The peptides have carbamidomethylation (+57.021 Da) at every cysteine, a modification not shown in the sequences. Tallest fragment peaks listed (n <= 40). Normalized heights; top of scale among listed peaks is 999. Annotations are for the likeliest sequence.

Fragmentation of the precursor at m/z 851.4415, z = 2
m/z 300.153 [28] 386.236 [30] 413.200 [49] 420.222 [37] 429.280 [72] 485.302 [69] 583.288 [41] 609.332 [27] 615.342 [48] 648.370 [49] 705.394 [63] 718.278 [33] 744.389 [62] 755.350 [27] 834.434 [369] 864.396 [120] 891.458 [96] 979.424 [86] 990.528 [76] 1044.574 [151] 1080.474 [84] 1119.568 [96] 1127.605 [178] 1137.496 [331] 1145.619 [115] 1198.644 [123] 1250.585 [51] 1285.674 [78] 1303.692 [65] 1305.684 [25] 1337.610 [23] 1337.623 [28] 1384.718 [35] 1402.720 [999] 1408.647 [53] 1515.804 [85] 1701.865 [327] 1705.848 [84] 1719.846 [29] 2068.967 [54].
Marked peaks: 429.280 y(4), 615.342 y(6) +GE, 744.389 y(7) +E, 891.458 y(8) +F, 990.528 y(9) +V, 1119.568 y(10) +E, 1305.684 y(12) +SV, 1402.720 y(13) +P, 1515.804 y(14) +I, 300.153 b(3) +DAI, 1384.718 y(13)-H2O, 1701.865 precursor, 413.200 int. PSVE
Best match: DAIPSVEVFEGEPGKK
Match probability: 0.99
Could also be: n/a
Formula: C76H120N18O26 | Theoretical neutral mass: 1700.8621 Da | Precursor mass error: +3.7 ppm | Share of listed intensity explained: 45% | Bond coverage: 9 of 15 | Protein match: Peroxiredoxin-5, mitochondrial (Prdx5, P99029) | Position in protein: 56-71 | Neutral mass: 1700.868 Da | Peptide ends: one end was not made by the enzyme | Order not fixed by the main ion series: D1-A2, S5-V6, G11-E12, P13-K16

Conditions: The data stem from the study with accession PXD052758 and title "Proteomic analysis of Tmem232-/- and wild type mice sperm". This sample is of Mus musculus origin. Experimental condition: material: sperm from caudal epididymis; time: 8 weeks old; multiplexed genotypes: Tmem232 knockout and wild type. Enzyme: trypsin. These spectra were measured on timsTOF Pro. Charge deconvolution was applied to those fragments whose charge was readable.